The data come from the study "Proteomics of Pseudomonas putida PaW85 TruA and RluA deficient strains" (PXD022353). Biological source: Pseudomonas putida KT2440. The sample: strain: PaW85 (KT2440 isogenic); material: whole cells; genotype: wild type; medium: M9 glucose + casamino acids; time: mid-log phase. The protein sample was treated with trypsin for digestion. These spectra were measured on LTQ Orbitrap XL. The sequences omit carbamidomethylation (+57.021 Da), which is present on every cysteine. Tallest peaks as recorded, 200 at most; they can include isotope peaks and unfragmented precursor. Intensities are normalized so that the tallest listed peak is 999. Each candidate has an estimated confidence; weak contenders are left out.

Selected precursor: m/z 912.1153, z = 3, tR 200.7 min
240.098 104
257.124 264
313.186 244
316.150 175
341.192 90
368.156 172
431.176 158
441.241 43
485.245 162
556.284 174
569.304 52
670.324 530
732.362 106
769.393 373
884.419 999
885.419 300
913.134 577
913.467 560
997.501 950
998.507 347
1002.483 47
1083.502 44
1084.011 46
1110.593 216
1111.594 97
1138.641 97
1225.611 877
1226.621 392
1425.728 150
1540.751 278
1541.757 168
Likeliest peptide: LAQQQYFDSIDSIDILDVNAGSHGK 99%
Modified residues: none | Molecular formula: C119H184N32O42 | Error: -0.2 ppm | Protein's organism: Pseudomonas putida | Precursor neutral mass: 2733.324 Da | Stretches of unproven order: L1-Q3, F7-I10, S12-I13, G21-S22, H23-K25
Peaks accounted for: 257.124 (QQ internal) | 313.186 (b3) | 316.150 (DSI internal) | 341.192 (y3) | 431.176 (DSID internal) | 441.241 (b4) | 485.245 (y5) | 556.284 (y6) | 569.304 (b5) | 670.324 (y7) | 732.362 (b6) | 769.393 (y8) | 884.419 (y9) | 885.419 (y9 isotope) | 997.501 (y10) | 998.507 (y10 isotope) | 1110.593 (y11) | 1111.594 (y11 isotope) | 1225.611 (y12) | 1226.621 (y12 isotope) | 1425.728 (y14) | 1540.751 (y15) | 1541.757 (y15 isotope)